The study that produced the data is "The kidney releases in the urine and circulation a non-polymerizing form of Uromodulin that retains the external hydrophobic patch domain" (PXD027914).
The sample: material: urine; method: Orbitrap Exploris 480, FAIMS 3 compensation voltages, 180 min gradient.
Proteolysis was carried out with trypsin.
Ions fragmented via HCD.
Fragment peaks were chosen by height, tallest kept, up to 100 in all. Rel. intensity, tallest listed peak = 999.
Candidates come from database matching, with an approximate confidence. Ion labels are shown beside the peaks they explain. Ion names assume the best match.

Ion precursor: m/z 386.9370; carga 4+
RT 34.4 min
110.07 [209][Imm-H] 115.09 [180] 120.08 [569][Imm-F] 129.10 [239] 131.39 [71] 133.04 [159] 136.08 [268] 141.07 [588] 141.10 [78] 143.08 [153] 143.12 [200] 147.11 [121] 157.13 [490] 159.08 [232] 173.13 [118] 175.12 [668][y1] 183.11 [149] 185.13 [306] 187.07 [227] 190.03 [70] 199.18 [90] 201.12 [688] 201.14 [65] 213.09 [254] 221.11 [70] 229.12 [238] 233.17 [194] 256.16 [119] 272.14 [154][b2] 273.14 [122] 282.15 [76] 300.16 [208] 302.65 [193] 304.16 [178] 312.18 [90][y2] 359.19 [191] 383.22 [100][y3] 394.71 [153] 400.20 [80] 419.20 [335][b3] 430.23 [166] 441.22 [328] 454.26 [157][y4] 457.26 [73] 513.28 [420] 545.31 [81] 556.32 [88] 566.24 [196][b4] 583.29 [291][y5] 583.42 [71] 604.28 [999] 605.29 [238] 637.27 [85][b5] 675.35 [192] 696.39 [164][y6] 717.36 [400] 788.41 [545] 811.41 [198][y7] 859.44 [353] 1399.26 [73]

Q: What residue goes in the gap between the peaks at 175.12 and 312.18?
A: gap=137.06; residue=histidine (H); residue mass=137.06

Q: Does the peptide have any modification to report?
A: Yes, as follows: oxidation on M4.

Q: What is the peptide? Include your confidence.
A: DRFM(ox)APDIEAAHR
Estimated confidence: 99%
Lower-ranked matches: none in contention
Probably co-isolated: ADLAAIYHER [z=3] - 187.07 [b2], 300.16 [b3], 304.16 [y2], 441.22 [y3], 788.41 [y6], 859.44 [y7]